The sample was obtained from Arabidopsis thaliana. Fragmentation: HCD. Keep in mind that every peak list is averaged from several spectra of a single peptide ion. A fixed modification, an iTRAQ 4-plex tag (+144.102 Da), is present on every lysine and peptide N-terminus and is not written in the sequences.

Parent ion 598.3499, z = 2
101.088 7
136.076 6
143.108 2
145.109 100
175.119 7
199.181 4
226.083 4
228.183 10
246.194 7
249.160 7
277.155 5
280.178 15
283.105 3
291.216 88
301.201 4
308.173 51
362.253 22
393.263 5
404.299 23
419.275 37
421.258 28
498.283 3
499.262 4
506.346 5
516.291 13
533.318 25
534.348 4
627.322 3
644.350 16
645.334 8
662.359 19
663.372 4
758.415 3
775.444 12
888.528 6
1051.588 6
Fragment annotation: 291.216 = y1 +K, 362.253 = y2 +A, 419.275 = y3 +G, 533.318 = y4 +N, 662.359 = y5 +E, 775.444 = y6 +I, 888.528 = y7 +L, 308.173 = b1 +Y, 421.258 = b2 +L, 516.291 = y4-17, 644.350 = y5-18, 645.334 = y5-17, 758.415 = y6-17, 280.178 = a1, 393.263 = a2, 506.346 = a3, 136.076 = Imm-Y, 145.109 = tag ion, 663.372 = y5 M+1
Proposed sequence: YLIENGAK
Confidence in the match: 99%
Modifications: only the fixed ones; Formula: C49[13C]6H90N12[15N]2O15; Monoisotopic mass: 1194.6852 Da; Matched intensity: 81%; Organism: Arabidopsis thaliana